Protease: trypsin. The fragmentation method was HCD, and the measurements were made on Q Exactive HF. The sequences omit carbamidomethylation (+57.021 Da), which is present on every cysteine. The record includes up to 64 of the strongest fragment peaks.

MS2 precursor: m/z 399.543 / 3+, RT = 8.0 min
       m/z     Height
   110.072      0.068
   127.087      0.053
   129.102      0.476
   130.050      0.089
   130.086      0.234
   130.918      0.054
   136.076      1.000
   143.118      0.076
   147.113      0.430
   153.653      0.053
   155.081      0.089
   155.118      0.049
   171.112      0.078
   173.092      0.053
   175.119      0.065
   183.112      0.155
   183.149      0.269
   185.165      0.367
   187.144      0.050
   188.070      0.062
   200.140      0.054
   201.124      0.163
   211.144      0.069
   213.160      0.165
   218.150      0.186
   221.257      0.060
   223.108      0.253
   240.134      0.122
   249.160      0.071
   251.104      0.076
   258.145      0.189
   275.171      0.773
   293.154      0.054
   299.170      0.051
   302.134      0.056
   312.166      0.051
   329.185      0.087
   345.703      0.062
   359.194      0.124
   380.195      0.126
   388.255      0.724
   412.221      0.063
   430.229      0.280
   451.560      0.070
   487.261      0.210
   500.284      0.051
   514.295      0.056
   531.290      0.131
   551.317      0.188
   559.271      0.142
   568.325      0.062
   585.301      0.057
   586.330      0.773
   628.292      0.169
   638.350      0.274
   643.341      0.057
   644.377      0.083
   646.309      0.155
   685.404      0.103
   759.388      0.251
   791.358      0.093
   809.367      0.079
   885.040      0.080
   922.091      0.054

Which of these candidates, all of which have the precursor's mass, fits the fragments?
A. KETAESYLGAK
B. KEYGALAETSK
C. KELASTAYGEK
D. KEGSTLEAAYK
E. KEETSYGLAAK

Candidate A, KETAESYLGAK. Compare the matched b and y ions: 12 for A, 2 for B, 2 for C, 2 for D and 3 for E.

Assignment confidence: very high
Assignments:
ion	m/z
y1	147.113
y2	218.150
y3	275.171
y4	388.255
y5	551.317
y6	638.350
b2	258.145
b3	359.194
b4	430.229
b5	559.271
b6	646.309
b7	809.367
y1-H2O	129.102
y1-NH3	130.086
y2-H2O	200.140
y2-NH3	201.124
b2-H2O	240.134
b4-H2O	412.221
b6-H2O	628.292
b7-H2O	791.358
LG-CO internal	143.118
TA-H2O internal	155.081
LG internal	171.112
TA internal	173.092
SY-CO internal	223.108
SY internal	251.104
ETA internal	302.134
imm(Y)	136.076